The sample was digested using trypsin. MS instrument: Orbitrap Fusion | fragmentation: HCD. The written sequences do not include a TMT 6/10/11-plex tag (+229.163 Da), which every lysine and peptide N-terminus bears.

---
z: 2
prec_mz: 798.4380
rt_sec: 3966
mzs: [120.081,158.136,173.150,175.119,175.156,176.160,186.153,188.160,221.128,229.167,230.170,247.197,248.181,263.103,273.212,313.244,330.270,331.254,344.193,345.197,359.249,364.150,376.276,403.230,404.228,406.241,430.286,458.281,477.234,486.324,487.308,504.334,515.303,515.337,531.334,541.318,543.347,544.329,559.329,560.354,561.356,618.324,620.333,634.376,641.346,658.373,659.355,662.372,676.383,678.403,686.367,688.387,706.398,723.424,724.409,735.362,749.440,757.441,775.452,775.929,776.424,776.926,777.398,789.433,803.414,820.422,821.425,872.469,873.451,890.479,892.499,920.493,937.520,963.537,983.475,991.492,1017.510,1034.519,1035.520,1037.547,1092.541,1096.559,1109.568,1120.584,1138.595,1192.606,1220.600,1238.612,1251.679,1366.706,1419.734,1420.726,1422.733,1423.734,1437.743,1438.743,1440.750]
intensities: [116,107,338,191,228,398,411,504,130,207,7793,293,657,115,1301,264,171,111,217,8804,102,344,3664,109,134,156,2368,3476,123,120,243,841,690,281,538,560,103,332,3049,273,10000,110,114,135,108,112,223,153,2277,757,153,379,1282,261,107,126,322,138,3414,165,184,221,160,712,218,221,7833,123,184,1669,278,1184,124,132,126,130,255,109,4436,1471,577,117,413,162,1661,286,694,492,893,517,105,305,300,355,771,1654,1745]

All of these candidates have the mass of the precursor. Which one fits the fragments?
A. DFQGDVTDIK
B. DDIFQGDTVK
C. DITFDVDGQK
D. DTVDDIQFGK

Choice C (DITFDVDGQK).

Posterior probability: 99%
Peak labels: 561.36 is y3; 345.20 is b1; 821.43 is b5; 230.17 is tag ion; 1035.52 is b7; 376.28 is y1; 458.28 is b2; 775.45 is y5; 559.33 is b3; 430.29 is a2; 676.38 is y4; 890.48 is y6; 1138.60 is y8; 1037.55 is y7; 706.40 is b4; 920.49 is b6; 1251.68 is y9; 504.33 is y2; 678.40 is a4; 789.43 is precursor-18^2; 1220.60 is b9; 1092.54 is b8; 541.32 is b3-18; 531.33 is a3; 688.39 is b4-18; 364.15 is int TFD; 544.33 is y3-17; 1192.61 is a9; 892.50 is a6; 1017.51 is b7-18; 487.31 is y2-17; 659.36 is y4-17; 803.41 is b5-18; 873.45 is y6-17; 1120.58 is y8-18; 757.44 is y5-18; 477.23 is int ITFD; 872.47 is y6-18; 486.32 is y2-18; 120.08 is imm(F); 263.10 is int FD; 658.37 is y4-18; 543.35 is y3-18; 359.25 is y1-17